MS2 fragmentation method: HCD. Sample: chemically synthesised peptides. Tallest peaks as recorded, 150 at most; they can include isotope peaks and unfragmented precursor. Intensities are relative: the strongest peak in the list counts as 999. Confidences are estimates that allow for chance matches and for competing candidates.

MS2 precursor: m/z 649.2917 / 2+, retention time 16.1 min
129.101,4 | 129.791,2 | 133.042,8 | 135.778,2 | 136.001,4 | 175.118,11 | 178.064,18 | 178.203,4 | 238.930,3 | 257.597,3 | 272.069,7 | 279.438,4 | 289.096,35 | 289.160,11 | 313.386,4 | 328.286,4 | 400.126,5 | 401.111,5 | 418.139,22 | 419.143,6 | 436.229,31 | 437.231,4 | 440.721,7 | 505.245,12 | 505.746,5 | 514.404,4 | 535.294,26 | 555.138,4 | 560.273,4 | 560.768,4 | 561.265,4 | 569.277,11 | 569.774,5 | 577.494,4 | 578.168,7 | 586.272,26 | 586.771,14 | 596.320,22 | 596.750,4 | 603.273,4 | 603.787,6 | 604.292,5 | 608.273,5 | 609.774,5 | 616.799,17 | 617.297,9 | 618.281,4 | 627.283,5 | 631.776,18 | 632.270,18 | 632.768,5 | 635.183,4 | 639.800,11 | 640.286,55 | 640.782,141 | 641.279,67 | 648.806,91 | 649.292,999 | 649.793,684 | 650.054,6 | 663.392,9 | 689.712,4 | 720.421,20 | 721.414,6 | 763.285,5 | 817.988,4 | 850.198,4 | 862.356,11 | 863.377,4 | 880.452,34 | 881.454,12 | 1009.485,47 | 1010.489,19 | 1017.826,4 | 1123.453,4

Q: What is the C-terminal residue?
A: R (arginine).

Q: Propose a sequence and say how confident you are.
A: C(cam)QEC(cam)GKVFNR
Estimated probability: 99%

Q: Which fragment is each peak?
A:
649.292,p++
649.793,p++ isotope
640.782,p-NH3++
641.279,p-NH3++ isotope
640.286,p-H2O++
1009.485,y(8)
289.096,b(2)
880.452,y(7)
436.229,y(3)
535.294,y(4)
418.139,b(3)
720.421,y(6)
1010.489,y(8) isotope
505.245,y(8)++
881.454,y(7) isotope
862.356,b(7)
175.118,y(1)
569.277,y(9)++
289.160,y(2)
663.392,y(5)
133.042,a(1)
272.069,b(2)-NH3
440.721,y(7)++
578.168,b(4)
419.143,b(3) isotope
400.126,b(3)-H2O
569.774,y(9)++ isotope
505.746,y(8)++ isotope
401.111,b(3)-NH3
763.285,b(6)
635.183,b(5)
560.768,y(9)-NH3++
437.231,y(3) isotope
1123.453,b(9)
560.273,y(9)-H2O++
561.265,y(9)-NH3++ isotope

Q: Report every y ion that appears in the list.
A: y1, y2, y3, y4, y5, y6, y7, y8 and y9.

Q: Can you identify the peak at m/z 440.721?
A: The ion y(7)++ accounts for m/z 440.721: the last 7 residues (CGKVFNR), charge 2+.

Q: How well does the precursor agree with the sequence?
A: Error in ppm: -1.1 (calculated m/z 649.2924).